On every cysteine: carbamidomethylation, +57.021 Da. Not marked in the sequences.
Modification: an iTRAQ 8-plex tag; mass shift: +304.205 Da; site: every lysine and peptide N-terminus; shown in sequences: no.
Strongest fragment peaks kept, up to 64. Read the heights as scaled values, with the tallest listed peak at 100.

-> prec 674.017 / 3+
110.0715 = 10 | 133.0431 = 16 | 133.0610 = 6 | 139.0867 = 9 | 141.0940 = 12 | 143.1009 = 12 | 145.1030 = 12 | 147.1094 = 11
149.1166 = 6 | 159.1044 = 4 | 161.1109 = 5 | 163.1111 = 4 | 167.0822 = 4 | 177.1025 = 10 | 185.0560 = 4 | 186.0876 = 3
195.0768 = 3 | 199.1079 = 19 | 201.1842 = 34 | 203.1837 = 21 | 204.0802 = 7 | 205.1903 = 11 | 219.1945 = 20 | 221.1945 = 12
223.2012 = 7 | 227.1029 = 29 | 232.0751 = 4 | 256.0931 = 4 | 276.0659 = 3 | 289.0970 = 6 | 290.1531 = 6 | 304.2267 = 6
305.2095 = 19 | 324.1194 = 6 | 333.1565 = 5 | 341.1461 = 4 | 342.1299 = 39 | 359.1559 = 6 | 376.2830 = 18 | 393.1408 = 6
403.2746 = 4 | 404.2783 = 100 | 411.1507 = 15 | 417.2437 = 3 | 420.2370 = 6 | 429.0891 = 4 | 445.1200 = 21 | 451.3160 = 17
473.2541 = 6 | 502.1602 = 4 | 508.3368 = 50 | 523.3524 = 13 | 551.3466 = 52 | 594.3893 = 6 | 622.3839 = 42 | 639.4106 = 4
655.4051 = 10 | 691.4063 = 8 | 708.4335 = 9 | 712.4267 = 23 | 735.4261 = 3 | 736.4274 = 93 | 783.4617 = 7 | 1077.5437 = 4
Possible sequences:
  VFANPEDCAGFGK, probability 99%
Mods: only the fixed ones | Formula: C76[13C]14H138N22[15N]2O26S | Matched intensity: 66% | Protein match: Microsomal glutathione S-transferase 1 (Mgst1, P08011) | Position in protein: 43-55
Ion assignments: 404.28: b1+; 736.43: b4+; 551.35: b2+; 508.34: y2+; 622.38: b3+; 342.13: int(PED); 227.10: int(PE); 712.43: y4+; 305.21: cleaved tag; 199.11: int(PE-CO); 376.28: a1+; 451.32: y1+; 133.04: imm C(cam); 523.35: a2+; 655.41: y3+; 708.43: a4+; 783.46: y5+; 204.08: int(CA-CO); 324.12: int(PED-H2O); 594.39: a3+; 289.10: int(CAG); 333.16: int(FAN); 1077.54: b7+; 232.08: int(CA); 502.16: int(PEDC); 341.15: int(NPE); 186.09: int(AN); 276.07: int(DC)

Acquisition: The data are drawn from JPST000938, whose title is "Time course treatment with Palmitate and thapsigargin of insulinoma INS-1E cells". The sample is from Rattus rattus. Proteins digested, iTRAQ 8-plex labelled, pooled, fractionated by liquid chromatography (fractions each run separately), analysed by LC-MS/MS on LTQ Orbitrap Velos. The sample: material: INS-1E insulinoma cells; strain: INS-1E. Digestion: trypsin. Mass spectrometer: LTQ Orbitrap Velos. Fragmentation method: HCD.